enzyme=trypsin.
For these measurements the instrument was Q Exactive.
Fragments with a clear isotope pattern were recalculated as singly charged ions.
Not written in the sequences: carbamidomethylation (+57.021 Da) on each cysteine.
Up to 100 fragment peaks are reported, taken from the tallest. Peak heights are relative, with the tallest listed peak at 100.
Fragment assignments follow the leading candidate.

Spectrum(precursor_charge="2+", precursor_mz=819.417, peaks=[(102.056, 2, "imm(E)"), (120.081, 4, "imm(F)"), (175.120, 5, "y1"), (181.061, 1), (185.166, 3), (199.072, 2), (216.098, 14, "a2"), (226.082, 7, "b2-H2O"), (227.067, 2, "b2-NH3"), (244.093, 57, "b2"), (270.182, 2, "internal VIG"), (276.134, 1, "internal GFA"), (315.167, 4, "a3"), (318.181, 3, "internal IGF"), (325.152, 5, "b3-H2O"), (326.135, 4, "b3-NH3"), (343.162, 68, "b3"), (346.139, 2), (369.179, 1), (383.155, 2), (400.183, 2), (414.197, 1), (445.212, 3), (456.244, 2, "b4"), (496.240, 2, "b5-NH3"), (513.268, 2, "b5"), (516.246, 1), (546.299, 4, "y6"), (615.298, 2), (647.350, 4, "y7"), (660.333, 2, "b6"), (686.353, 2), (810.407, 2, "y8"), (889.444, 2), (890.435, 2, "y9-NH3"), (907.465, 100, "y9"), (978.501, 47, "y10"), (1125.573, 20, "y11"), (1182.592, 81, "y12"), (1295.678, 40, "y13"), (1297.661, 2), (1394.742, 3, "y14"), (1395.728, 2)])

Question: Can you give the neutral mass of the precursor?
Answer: 1636.819 Da = 2 × (m/z − 1.00728).

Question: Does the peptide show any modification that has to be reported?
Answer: No, nothing to report.

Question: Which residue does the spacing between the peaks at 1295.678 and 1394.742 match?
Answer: Here the gap is 99.064, a match for valine (V) with its residue mass of 99.068.

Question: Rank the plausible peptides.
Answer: NEVIGFAPYTGSGAVR
Probability: 0.99

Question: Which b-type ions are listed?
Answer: b2, b3, b4, b5 and b6.

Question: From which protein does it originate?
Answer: adenylate cyclase (Tb07.2F2.270, Q57VK5), residues 137 to 152; the same sequence is also encoded elsewhere (other genes: 3).